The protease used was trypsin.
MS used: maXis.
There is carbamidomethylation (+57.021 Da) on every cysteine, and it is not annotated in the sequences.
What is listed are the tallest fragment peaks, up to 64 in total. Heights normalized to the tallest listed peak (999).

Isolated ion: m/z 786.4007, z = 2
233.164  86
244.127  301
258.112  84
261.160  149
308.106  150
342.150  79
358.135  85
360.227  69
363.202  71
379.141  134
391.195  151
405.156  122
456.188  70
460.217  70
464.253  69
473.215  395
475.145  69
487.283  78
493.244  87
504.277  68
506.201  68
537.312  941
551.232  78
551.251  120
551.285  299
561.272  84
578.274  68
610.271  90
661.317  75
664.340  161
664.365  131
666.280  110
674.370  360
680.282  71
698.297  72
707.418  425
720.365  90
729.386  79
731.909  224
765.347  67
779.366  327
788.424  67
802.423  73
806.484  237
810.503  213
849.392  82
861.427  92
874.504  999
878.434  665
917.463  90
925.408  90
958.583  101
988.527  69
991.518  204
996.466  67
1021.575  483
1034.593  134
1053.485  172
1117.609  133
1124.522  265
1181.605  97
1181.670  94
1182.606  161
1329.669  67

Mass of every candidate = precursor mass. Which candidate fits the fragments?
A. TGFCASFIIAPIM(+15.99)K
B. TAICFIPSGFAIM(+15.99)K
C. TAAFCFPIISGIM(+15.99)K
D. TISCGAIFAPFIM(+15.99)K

Best fit: C
In terms of matched b and y ions, the counts are 1 for A, 0 for B, 10 for C and 0 for D.

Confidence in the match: almost certain, 99%
Fragment ions: 244.127 -> b3, 363.202 -> a4, 379.141 -> int. AFC, 391.195 -> b4, 405.156 -> int. CFP, 464.253 -> y4, 487.283 -> y5-CH4SO, 551.232 -> b5, 551.285 -> y5, 664.365 -> y6, 680.282 -> b6-H2O, 698.297 -> b6, 810.503 -> y8-CH4SO, 874.504 -> y8, 1021.575 -> y9, 1117.609 -> y10-CH4SO, 1181.605 -> y10